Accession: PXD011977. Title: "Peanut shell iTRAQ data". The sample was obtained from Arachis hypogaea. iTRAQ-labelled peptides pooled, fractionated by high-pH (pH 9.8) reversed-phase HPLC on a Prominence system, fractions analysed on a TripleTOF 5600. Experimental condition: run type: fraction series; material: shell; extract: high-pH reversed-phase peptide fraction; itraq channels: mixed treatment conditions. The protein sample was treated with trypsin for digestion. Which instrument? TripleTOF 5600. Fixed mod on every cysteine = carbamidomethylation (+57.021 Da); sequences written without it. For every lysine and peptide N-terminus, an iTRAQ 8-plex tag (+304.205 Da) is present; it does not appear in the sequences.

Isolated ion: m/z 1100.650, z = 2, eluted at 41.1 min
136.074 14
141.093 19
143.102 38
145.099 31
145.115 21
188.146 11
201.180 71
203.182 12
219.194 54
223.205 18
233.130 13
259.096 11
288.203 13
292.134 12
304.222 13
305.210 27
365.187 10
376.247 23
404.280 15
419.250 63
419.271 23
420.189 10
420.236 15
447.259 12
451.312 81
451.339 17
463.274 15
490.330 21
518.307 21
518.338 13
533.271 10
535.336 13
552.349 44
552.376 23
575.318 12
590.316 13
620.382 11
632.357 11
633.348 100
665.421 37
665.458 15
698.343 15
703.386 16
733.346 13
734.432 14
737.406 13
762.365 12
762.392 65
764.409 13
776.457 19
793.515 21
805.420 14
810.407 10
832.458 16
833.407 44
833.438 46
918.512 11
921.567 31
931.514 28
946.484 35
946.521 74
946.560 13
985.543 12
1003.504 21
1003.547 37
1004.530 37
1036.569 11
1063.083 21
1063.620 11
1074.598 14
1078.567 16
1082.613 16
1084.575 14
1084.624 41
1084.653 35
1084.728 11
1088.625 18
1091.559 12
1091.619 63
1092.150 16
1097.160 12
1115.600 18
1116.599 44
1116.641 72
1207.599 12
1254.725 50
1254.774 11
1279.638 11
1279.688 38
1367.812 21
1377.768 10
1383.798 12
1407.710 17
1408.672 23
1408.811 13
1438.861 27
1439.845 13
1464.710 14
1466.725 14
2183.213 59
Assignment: NVDEALGIYQQLTK
Confidence in the match: 99%
Mods: only the fixed ones; Formula: C84[13C]14H162N24[15N]2O30; Monoisotopic mass: 2199.2361 Da; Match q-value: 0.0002; Protein match: Uncharacterized protein (Ahy_B03g061991, A0A444ZT03); Stretches of unproven order: V2-D3
Peaks accounted for:
y1: 451.312
y2: 552.376
y3: 665.458
y4: 793.515
y5: 921.567
y6: 1084.624
y8: 1254.725
y9: 1367.812
y10: 1438.861
b1: 419.250
b3: 633.348
b4: 762.392
b5: 833.438
b6: 946.521
b7: 1003.547
b8: 1116.599
b9: 1279.688
y2-NH3: 535.336
b7-H2O: 985.543
a2: 490.330
a8: 1088.625
prec-H2O++: 1091.619
internal YQQ: 420.189
internal LGIY: 447.259
internal IYQQ: 533.271
Y immonium: 136.074
whole tag: 305.210